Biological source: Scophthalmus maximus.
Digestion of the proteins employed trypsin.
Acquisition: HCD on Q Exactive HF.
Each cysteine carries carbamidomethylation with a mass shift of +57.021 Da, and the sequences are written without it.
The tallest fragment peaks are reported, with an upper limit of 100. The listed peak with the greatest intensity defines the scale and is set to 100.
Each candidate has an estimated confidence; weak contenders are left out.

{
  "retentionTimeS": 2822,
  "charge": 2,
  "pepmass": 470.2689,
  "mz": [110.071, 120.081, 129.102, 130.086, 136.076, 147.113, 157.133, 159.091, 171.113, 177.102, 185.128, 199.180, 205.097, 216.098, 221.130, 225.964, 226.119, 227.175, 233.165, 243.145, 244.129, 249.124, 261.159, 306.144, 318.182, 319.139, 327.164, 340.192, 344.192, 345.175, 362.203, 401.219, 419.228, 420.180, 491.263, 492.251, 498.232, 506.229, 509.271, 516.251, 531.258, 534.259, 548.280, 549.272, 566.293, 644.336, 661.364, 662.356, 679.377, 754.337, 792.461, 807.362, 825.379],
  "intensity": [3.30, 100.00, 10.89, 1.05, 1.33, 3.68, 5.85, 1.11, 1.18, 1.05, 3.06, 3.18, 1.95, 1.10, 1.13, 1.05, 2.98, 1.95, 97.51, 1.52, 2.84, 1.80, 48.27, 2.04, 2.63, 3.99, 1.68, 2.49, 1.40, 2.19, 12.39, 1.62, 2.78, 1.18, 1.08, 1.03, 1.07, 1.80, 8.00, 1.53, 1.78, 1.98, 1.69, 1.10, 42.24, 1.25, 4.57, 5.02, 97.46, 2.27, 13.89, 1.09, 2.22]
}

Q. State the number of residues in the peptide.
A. 8 residues in total.

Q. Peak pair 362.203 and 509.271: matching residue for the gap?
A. The spacing comes out at 147.068. That corresponds to phenylalanine (F), residue mass 147.068.

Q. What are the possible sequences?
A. FLLGFTNK - 99%

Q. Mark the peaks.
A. {"immonium F": 120.081, "y1-H2O": 129.102, "y1-NH3": 130.086, "y1": 147.113, "int LG": 171.113, "int GF-CO": 177.102, "int LL-CO": 199.180, "int GF": 205.097, "int TN": 216.098, "int FT-CO": 221.130, "int LL": 227.175, "a2": 233.165, "y2-H2O": 243.145, "y2-NH3": 244.129, "int FT": 249.124, "b2": 261.159, "int GFT": 306.144, "int LGF": 318.182, "y6²⁺": 340.192, "y3-H2O": 344.192, "y3-NH3": 345.175, "y3": 362.203, "int LGFT": 419.228, "y4-H2O": 491.263, "y4": 509.271, "y5-H2O": 548.280, "y5": 566.293, "b6-H2O": 661.364, "y6-NH3": 662.356, "b6": 679.377, "y7": 792.461}

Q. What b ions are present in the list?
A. b2 and b6.

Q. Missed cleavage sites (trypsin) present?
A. Zero.

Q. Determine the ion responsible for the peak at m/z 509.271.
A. m/z 509.271 is due to y4, that is, the last 4 residues (FTNK), charge 1+.

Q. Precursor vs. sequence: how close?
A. The theoretical m/z is 470.2686, which gives an error of +0.7 ppm.